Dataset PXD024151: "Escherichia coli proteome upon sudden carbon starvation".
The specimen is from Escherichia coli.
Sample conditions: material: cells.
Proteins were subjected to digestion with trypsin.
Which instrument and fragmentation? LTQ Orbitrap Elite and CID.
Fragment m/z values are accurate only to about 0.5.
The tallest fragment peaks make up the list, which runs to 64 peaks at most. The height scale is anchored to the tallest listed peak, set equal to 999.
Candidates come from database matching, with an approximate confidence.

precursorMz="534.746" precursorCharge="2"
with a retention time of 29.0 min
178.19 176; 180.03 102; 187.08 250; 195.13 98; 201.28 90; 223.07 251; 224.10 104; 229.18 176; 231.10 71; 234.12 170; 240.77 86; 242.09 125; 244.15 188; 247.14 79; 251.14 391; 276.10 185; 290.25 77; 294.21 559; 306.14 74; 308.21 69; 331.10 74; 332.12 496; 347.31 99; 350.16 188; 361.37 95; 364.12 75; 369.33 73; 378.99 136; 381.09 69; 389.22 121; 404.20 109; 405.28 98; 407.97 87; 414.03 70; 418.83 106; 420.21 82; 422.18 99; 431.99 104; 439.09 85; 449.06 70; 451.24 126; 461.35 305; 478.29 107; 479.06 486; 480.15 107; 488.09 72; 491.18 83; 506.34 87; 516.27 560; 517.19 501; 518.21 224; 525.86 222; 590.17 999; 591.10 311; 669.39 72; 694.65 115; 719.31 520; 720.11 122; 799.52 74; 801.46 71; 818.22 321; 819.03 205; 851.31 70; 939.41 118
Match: YSVEPNGM(+15.99)R
Confidence: near certain
Modifications: oxidation on M8; Intensity explained: 41%; Protein match: Probable L,D-transpeptidase YnhG (ynhG, P76193); Residues: 239-247
Identified fragments: 223.07 -> a2; 247.14 -> y4^2; 251.14 -> b2; 332.12 -> b3-H2O; 350.16 -> b3; 378.99 -> y3; 479.06 -> b4; 480.15 -> b4 isotope; 525.86 -> precursor-H2O^2; 590.17 -> y5; 591.10 -> y5 isotope; 719.31 -> y6; 801.46 -> y7-NH3; 818.22 -> y7; 819.03 -> y7 isotope